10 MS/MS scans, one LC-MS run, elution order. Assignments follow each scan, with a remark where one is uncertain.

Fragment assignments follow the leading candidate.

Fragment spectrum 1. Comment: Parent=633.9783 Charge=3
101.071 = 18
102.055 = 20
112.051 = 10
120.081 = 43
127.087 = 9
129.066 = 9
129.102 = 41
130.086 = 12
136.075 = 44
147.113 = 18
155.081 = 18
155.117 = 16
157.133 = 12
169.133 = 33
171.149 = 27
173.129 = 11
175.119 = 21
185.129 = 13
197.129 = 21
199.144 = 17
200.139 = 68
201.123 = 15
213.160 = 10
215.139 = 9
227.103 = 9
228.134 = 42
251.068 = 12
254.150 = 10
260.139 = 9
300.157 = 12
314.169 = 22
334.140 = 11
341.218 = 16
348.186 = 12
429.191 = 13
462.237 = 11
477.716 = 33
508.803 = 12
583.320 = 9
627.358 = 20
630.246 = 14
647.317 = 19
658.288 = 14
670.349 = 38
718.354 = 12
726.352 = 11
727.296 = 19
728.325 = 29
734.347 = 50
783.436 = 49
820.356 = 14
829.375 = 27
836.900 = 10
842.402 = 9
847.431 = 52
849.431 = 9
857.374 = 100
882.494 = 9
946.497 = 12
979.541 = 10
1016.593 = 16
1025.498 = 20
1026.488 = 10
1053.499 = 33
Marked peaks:
mz,ion
647.317,y5
734.347,y6
847.431,y7
946.497,y8
836.900,y14^2
228.134,b2
728.325,b6
857.374,b7
429.191,b7^2
477.716,b8^2
1053.499,b9
583.320,y5-CH4SO
670.349,y6-CH4SO
783.436,y7-CH4SO
200.139,a2
829.375,a7
1025.498,a9
102.055,imm E
Candidates, best first:
#1 [Carbamidomethyl]-GIDRDNEPVLSM[Oxidation]RPLD | 0.35

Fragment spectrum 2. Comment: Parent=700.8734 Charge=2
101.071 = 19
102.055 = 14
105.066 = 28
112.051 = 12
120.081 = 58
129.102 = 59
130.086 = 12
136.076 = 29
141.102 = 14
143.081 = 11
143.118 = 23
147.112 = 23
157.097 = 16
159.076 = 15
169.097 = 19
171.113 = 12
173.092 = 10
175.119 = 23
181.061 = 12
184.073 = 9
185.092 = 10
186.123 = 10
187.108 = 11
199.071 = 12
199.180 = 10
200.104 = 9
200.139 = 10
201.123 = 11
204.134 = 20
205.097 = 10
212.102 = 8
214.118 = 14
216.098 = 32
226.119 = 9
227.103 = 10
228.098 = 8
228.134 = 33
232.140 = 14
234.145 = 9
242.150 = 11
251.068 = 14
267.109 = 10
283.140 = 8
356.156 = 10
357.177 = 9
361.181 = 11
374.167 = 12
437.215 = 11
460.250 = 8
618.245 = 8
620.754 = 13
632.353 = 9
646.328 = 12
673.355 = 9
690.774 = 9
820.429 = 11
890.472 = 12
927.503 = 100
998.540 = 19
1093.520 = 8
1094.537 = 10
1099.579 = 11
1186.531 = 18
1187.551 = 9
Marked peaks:
mz,ion
175.119,y1
232.140,y2
361.181,y3
460.250,y4
646.328,y5
927.503,y8
998.540,y9
1099.579,y10
157.097,b2
214.118,b3
283.140,b4-H2O
129.102,a2
186.123,a3
357.177,int(STAP)
102.055,imm E
Candidates, best first:
#1 VGGSTAPALWVEGR isolated at M+1 | 0.99

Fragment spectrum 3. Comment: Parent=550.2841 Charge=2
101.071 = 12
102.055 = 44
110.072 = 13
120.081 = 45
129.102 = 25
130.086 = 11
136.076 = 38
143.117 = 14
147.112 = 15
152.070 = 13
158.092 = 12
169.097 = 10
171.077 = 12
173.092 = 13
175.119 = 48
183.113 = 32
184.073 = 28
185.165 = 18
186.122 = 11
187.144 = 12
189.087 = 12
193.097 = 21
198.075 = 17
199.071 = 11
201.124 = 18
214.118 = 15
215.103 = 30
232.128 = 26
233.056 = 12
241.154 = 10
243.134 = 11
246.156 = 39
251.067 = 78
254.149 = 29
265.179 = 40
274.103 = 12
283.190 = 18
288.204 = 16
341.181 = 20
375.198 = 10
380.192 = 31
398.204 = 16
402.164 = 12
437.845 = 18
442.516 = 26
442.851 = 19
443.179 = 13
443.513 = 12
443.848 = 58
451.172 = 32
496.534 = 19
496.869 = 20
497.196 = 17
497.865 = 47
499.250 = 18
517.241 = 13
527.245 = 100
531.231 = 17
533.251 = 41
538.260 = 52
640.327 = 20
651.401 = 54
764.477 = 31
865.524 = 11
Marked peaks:
mz,ion
232.128,y2
183.113,b2
254.149,b3
341.181,b4
398.204,b5
527.245,b6
640.327,b7
214.118,y2-H2O
215.103,y2-NH3
380.192,b5-H2O
499.250,a6
102.055,imm E
Candidates, best first:
#1 [Delta:H(2)C(2)]-VGASGEIEVNV | 0.90

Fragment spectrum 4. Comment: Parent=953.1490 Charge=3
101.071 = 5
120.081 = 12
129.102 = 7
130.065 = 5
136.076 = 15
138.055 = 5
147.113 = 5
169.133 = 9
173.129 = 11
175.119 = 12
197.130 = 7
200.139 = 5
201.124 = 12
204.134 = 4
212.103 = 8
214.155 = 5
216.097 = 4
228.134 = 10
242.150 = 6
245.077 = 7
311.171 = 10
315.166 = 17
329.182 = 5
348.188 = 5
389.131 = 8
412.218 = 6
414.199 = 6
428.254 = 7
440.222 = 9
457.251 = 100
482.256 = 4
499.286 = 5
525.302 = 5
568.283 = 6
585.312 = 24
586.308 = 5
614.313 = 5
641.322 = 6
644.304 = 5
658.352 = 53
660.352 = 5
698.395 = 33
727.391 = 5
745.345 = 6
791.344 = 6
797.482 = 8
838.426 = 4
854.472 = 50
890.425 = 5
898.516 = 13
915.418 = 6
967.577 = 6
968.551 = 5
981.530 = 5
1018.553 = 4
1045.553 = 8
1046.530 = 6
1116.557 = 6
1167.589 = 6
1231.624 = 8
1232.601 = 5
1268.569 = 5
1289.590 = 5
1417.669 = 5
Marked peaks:
mz,ion
147.113,y1
348.188,y3
658.352,y6
854.472,y8
216.097,b2
329.182,b3
1289.590,b11
129.102,y1-H2O
641.322,y6-NH3
311.171,b3-H2O
412.218,b4-H2O
525.302,b5-H2O
915.418,b8-NH3
981.530,b9-CH4SO
101.071,a1
389.131,int(GSED)
Candidates, best first:
#1 QSITIQNM[Oxidation]LDEIGSEDVIPVPNVNSK isolated at M+1 | 0.90

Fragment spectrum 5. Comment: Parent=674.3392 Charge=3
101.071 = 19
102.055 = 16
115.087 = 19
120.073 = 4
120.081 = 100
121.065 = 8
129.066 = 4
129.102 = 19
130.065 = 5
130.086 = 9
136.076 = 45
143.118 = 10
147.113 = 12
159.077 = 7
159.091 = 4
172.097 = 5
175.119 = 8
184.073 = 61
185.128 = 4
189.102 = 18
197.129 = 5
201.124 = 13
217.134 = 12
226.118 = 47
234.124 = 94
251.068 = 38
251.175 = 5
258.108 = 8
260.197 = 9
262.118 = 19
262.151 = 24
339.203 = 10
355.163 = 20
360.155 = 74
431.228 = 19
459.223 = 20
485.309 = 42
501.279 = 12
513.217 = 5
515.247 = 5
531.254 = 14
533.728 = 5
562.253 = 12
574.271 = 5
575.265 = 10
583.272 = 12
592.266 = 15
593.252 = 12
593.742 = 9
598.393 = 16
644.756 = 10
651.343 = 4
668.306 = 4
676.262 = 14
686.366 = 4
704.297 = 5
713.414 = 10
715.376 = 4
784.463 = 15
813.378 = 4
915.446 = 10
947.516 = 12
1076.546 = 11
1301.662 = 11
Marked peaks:
mz,ion
147.113,y1
260.197,y2
485.309,y4
598.393,y5
713.414,y6
784.463,y7
947.516,y8
1076.546,y9
1301.662,y11
651.343,y11^2
262.118,b2
129.102,y1-H2O
130.086,y1-NH3
234.124,a2
339.203,int(LPQ)
355.163,int(PQE)
360.155,int(PFD)
459.223,int(PFDV)
101.071,imm Q
102.055,imm E
120.081,imm F
136.076,imm Y
Candidates, best first:
#1 [Carbamidomethyl]-GFPFDVPQEYADLPQLK | 0.70

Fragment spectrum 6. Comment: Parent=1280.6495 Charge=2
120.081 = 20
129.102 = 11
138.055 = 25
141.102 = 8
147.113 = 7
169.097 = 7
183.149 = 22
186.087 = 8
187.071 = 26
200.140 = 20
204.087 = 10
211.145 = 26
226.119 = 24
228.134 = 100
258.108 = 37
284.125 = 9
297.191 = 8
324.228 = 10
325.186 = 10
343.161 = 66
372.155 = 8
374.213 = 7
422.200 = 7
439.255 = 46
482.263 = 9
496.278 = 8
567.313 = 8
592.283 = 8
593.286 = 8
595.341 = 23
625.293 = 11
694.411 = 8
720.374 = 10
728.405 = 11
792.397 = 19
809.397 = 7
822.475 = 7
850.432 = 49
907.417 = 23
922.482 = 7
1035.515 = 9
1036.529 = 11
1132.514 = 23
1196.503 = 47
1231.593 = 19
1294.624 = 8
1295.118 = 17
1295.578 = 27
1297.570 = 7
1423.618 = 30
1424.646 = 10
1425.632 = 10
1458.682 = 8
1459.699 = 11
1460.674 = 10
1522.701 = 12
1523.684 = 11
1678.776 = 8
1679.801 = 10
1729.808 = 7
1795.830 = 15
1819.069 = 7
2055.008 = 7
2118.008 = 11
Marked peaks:
mz,ion
374.213,y3
592.283,y5
792.397,y7
907.417,y8
1196.503,y11
1295.578,y12
1423.618,y13
1522.701,y14
1678.776,y16
228.134,b2
343.161,b3
1132.514,y11-CH4SO
200.140,a2
324.228,int(PLL)
595.341,int(PLLDGV)
593.286,y5 M+1
Candidates, best first:
#1 NLDVPLLDGVVQVSSDDSIAM[Oxidation]AQR isolated at M+2 | 0.90

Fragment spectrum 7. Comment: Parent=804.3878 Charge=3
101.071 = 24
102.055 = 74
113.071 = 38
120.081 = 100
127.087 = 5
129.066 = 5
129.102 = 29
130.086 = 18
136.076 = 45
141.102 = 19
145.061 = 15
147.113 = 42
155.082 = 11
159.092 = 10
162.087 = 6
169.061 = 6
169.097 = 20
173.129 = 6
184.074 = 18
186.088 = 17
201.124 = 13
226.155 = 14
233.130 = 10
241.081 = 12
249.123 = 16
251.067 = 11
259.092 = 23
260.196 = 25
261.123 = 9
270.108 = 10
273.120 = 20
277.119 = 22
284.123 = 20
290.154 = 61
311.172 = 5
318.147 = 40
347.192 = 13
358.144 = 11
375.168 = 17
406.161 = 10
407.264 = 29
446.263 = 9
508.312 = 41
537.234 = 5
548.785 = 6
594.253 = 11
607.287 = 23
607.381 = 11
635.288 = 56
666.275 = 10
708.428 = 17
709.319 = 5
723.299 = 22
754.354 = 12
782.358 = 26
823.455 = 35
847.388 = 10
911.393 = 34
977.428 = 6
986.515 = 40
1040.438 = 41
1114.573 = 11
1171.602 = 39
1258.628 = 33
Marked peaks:
mz,ion
147.113,y1
260.196,y2
407.264,y3
508.312,y4
607.381,y5
708.428,y6
823.455,y7
986.515,y8
1114.573,y9
1171.602,y10
1258.628,y11
318.147,b2
375.168,b3
635.288,b5
782.358,b6
911.393,b7
1040.438,b8
129.102,y1-H2O
130.086,y1-NH3
548.785,y9-H2O^2
311.172,b3-CH4SO
290.154,a2
607.287,a5
754.354,a6
127.087,int(GP-CO)
145.061,int(SG)
155.082,int(GP)
173.129,int(LS-CO)
186.088,int(GQ)
201.124,int(LS)
233.130,int(PY-CO)
241.081,int(EE-H2O)
249.123,int(TF)
259.092,int(EE)
261.123,int(PY)
273.120,int(SGQ)
277.119,int(FE)
406.161,int(FEE)
537.234,int(PYFE)
666.275,int(PYFEE)
101.071,imm Q
102.055,imm E
120.081,imm F
136.076,imm Y
Candidates, best first:
#1 [Carbamidomethyl]-M[Oxidation]IGPYFEELSGQYDTVTFLK | 0.70

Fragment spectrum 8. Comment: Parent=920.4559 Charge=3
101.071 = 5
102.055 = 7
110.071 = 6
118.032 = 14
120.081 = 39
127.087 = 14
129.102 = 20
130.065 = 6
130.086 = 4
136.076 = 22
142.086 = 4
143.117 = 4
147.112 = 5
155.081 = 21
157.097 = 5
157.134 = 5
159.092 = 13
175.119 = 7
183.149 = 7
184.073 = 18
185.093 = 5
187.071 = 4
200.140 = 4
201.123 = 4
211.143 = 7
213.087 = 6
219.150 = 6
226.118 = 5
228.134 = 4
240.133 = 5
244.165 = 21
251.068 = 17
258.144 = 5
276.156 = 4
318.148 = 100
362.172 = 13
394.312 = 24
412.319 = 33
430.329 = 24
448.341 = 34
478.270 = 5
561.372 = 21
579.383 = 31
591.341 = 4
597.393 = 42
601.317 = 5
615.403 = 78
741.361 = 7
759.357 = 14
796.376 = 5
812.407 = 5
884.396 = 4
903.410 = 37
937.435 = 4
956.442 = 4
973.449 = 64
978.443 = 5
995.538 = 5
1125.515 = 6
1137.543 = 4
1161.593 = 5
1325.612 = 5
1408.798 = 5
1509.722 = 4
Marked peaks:
mz,ion
147.112,y1
244.165,y2
478.270,y4
591.341,y5
995.538,y8
1509.722,y13
155.081,b2
1161.593,b11
129.102,y1-H2O
130.086,y1-NH3
127.087,a2
102.055,imm E
110.071,imm H
120.081,imm F
136.076,imm Y
159.092,imm W
Candidates, best first:
#1 GPIENLTDHLASPDSTNFWAIYAPK isolated at M+2 | 0.60

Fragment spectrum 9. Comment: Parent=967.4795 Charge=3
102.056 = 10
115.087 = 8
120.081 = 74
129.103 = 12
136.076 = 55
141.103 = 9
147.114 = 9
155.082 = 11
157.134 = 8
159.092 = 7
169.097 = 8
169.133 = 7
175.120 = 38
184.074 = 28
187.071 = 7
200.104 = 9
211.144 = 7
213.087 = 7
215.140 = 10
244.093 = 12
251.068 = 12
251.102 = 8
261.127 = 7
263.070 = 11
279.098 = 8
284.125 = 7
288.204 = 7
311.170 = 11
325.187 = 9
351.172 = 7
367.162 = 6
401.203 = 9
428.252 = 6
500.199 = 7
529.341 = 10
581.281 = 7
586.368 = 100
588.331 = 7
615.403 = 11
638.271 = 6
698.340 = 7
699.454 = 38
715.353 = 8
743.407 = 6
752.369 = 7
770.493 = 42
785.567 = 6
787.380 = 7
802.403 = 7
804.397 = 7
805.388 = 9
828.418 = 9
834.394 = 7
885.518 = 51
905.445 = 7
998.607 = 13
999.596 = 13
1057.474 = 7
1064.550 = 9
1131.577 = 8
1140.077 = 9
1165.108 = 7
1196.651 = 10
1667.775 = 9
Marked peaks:
mz,ion
175.120,y1
288.204,y2
586.368,y6
699.454,y7
770.493,y8
885.518,y9
998.607,y10
215.140,b2
428.252,b4
311.170,b3-H2O
698.340,b7-NH3
187.071,int(DA)
200.104,int(AGA)
244.093,int(GAD)
251.102,int(DY-CO)
261.127,int(M[Oxidation]L)
263.070,int(DM[Oxidation])
279.098,int(DY)
401.203,int(DATL)
102.056,imm E
120.081,imm F
136.076,imm Y
Candidates, best first:
#1 LTNVDATLEGFAGADYDM[Oxidation]LDALGGAILR isolated at M+2 | 0.90

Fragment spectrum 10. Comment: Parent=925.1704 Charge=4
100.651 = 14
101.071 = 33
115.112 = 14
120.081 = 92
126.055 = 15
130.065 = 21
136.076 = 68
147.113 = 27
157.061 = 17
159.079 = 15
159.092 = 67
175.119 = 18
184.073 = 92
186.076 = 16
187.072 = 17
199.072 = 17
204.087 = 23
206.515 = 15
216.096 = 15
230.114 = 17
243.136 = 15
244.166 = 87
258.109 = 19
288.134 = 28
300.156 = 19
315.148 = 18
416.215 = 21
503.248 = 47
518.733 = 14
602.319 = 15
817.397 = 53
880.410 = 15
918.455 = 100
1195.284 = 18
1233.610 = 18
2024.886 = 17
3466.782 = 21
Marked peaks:
mz,ion
147.113,y1
244.166,y2
416.215,y4
503.248,y5
602.319,y6
817.397,y8
918.455,y9
1233.610,y12
288.134,b2
187.072,int(EG)
230.114,int(QE-CO)
243.136,int(LE)
258.109,int(QE)
300.156,int(ALD)
315.148,int(WQ)
101.071,imm Q
120.081,imm F
159.092,imm W
Candidates, best first:
#1 TWNSVDDFQEGEEWQEALDALESVTSQVSGDPK isolated at M+1 | 0.85

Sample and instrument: This sample is of Chlorella vulgaris origin. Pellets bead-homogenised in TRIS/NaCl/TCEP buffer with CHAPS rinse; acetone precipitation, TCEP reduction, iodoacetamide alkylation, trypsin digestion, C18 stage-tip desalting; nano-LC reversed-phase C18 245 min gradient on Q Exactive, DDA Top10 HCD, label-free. Sample conditions: material: whole cells; treatment: spark discharge; extract: pellet; time: directly processed. The protein sample was treated with trypsin for digestion. Data were collected with HCD fragmentation on Q Exactive.